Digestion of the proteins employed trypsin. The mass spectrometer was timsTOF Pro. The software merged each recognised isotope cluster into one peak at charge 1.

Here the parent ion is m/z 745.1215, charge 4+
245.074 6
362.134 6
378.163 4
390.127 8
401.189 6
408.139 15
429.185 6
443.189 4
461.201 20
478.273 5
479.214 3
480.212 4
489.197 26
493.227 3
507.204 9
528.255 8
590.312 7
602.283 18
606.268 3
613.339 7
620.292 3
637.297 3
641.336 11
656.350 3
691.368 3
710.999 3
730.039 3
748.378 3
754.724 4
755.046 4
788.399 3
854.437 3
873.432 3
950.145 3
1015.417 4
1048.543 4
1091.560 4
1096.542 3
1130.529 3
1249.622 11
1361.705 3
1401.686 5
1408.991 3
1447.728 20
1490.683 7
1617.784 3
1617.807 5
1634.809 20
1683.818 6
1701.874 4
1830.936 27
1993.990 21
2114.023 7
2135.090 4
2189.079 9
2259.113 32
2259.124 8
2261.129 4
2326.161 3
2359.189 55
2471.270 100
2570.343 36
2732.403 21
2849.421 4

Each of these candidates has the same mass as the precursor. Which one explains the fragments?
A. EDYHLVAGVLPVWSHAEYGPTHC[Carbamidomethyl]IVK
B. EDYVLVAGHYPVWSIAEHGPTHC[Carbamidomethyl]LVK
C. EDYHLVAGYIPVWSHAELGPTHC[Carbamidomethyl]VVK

Answer: B, EDYVLVAGHYPVWSIAEHGPTHC[Carbamidomethyl]LVK. Totals of matched b and y ions: 6 for A, 15 for B and 4 for C.

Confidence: 99%
Annotated peaks:
ion	m/z
y5	656.350
y9	1048.543
y12 +IAE	1361.705
y14 +WS	1634.809
y16 +PV	1830.936
y17 +Y	1993.990
y19^3 +GH	730.039
y20 +A	2259.113
y22 +LV	2471.270
y23 +V	2570.343
y25^3 +DY	950.145
b2 +ED	245.074
b3 +Y	408.139
b4 +V	507.204
b5 +L	620.292
y14-NH3	1617.784
y18-NH3	2114.023
b3-H2O	390.127
b4-H2O	489.197
b5-H2O	602.283
a4	479.214
internal DYV	378.163
internal AGHY	429.185